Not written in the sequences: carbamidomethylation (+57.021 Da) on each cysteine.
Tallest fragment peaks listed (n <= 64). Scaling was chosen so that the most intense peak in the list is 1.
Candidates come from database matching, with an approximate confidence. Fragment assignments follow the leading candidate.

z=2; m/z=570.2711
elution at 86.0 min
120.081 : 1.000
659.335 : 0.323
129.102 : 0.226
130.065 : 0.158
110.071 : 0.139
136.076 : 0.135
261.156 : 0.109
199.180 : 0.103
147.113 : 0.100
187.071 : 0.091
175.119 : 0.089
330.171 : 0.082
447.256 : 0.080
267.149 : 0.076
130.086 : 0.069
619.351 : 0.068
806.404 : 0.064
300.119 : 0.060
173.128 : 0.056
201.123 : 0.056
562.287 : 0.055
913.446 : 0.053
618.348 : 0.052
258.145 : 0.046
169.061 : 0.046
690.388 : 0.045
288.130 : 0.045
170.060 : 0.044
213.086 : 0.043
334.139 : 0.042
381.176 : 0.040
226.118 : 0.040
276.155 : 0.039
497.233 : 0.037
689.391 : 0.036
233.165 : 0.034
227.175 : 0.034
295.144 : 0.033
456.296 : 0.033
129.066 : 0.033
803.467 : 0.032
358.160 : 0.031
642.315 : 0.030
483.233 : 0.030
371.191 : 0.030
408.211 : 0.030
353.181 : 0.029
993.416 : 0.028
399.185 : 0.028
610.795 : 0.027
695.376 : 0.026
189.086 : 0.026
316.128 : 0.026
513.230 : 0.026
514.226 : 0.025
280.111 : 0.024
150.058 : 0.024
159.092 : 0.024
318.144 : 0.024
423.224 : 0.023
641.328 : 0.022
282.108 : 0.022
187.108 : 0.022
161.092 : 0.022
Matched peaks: 147.11 = y1 +K, 261.16 = y2 +N, 447.26 = y4 +SV, 562.29 = y5 +D, 659.34 = y6 +P, 330.17 = y6++, 806.40 = y7 +F, 187.07 = b2 +Q[+0.9840]G, 334.14 = b3 +F, 129.10 = y1-H2O, 130.09 = y1-NH3, 641.33 = y6-H2O, 642.32 = y6-NH3, 497.23 = y9-NH3++, 169.06 = b2-H2O, 316.13 = b3-H2O, 187.11 = internal SV, 213.09 = internal PD, 267.15 = internal FF-CO, 282.11 = internal PDS-H2O, 295.14 = internal FF, 300.12 = internal PDS, 399.19 = internal PDSV, 513.23 = internal PDSVN, 120.08 = F immonium
Interpretation: Q[+0.9840]GFFPDSVNK (98%)
Modified residues: deamidation on Q1
Formula: C52H74N12O17
Theoretical neutral mass: 1138.5295 Da
Mass error: -1.6 ppm
Explained intensity: 60%
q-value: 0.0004
Source protein: Apolipoprotein B-100 (Apob, E9Q414)
Protein positions: 708-717
Measured neutral mass: 1138.528 Da

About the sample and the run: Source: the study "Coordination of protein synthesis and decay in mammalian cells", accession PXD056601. The sample was obtained from Mus musculus. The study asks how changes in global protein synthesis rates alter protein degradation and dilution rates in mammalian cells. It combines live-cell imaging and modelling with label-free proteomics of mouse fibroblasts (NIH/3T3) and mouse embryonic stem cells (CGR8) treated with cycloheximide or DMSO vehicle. Digestion enzyme: trypsin. The instrument in this experiment was Orbitrap Exploris 480; ions were fragmented by HCD.